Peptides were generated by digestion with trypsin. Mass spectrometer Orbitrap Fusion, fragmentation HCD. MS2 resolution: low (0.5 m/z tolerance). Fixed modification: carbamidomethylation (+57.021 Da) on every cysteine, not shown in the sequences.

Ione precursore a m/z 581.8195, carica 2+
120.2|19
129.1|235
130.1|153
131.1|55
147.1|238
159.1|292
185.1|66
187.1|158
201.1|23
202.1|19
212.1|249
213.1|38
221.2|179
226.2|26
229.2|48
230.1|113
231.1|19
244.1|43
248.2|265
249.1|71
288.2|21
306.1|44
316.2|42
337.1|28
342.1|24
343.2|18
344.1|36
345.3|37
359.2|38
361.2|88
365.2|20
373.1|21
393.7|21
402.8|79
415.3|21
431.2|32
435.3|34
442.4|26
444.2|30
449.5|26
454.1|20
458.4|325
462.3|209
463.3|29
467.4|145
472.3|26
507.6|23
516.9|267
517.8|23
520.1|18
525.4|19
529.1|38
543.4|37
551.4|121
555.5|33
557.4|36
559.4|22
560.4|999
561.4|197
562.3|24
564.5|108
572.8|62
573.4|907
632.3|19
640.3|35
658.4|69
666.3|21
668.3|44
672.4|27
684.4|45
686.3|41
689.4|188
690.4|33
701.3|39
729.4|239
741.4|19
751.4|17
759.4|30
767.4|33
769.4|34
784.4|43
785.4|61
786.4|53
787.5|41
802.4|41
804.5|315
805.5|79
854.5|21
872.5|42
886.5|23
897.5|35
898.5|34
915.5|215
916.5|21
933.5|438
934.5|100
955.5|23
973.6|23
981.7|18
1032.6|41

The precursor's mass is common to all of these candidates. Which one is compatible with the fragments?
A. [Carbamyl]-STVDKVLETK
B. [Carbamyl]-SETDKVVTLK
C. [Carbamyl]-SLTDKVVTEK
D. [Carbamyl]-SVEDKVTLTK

[Carbamyl]-SVEDKVTLTK, option D.

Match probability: 85%
Matched peaks:
129.1: y1-H2O
131.1: b1
147.1: y1
212.1: b2-H2O
230.1: b2
248.2: y2
359.2: b3
361.2: y3
458.4: b8 2+ or y8-H2O 2+
462.3: y4
463.3: y4 isotope
467.4: y8 2+
516.9: y9 2+
543.4: y5-H2O
561.4: y5
562.3: y5 isotope
684.4: b6-NH3
689.4: y6
690.4: y6 isotope
701.3: b6
784.4: b7-H2O
785.4: b7-NH3
802.4: b7
804.5: y7
805.5: y7 isotope
897.5: b8-H2O
915.5: b8
933.5: y8
934.5: y8 isotope
1032.6: y9